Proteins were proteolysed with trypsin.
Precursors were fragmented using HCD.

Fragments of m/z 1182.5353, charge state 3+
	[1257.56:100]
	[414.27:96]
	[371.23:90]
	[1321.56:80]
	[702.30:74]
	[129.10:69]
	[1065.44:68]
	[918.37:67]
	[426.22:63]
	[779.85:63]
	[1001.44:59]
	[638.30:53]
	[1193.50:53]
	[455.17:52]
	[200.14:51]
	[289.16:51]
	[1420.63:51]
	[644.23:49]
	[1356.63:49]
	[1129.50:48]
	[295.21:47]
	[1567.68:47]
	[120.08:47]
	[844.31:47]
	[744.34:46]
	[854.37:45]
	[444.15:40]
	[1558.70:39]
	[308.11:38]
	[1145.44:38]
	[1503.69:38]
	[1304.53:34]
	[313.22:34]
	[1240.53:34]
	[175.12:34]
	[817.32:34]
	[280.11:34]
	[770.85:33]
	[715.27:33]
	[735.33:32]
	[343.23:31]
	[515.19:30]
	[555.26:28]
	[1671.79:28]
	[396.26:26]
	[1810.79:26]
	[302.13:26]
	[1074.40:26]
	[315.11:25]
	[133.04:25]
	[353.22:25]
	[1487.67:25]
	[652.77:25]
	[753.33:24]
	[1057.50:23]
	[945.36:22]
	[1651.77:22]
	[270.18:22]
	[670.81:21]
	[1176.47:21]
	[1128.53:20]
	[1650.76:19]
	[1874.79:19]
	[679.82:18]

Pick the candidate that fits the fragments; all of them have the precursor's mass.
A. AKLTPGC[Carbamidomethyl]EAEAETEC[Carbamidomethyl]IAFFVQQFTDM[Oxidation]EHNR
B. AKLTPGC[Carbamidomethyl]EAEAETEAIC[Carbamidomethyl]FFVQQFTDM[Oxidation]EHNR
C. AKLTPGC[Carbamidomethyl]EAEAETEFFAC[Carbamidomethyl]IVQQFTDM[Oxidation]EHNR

B: AKLTPGC[Carbamidomethyl]EAEAETEAIC[Carbamidomethyl]FFVQQFTDM[Oxidation]EHNR. Matched b and y ions by option: 21 for A, 24 for B and 20 for C.

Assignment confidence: almost certain
Peak assignments: 175.12 = y1; 289.16 = y2; 426.22 = y3; 555.26 = y4; 702.30 = y5; 817.32 = y6; 918.37 = y7; 1065.44 = y8; 1193.50 = y9; 1321.56 = y10; 1420.63 = y11; 1567.68 = y12; 1874.79 = y14; 200.14 = b2; 313.22 = b3; 414.27 = b4; 1057.50 = b10; 1128.53 = b11; 679.82 = b13^2; 1487.67 = b14; 744.34 = b14^2; 1558.70 = b15; 779.85 = b15^2; 1671.79 = b16; 638.30 = y5-64; 753.33 = y6-64; 854.37 = y7-64; 1001.44 = y8-64; 1129.50 = y9-64; 1176.47 = y9-17; 1257.56 = y10-64; 1304.53 = y10-17; 652.77 = y10-17^2; 1503.69 = y12-64; 1650.76 = y13-64; 1810.79 = y14-64; 295.21 = b3-18; 396.26 = b4-18; 670.81 = b13-18^2; 735.33 = b14-18^2; 770.85 = b15-18^2; 1356.63 = b24-17^2; 280.11 = int(C[Carbamidomethyl]F-28); 302.13 = int(AET); 308.11 = int(C[Carbamidomethyl]F); 315.11 = int(PGC[Carbamidomethyl]); 343.23 = int(KLT); 444.15 = int(PGC[Carbamidomethyl]E); 455.17 = int(C[Carbamidomethyl]FF); 515.19 = int(PGC[Carbamidomethyl]EA); 644.23 = int(PGC[Carbamidomethyl]EAE); 120.08 = F immonium; 133.04 = C(cam) immonium; 1651.77 = y13-64 M+1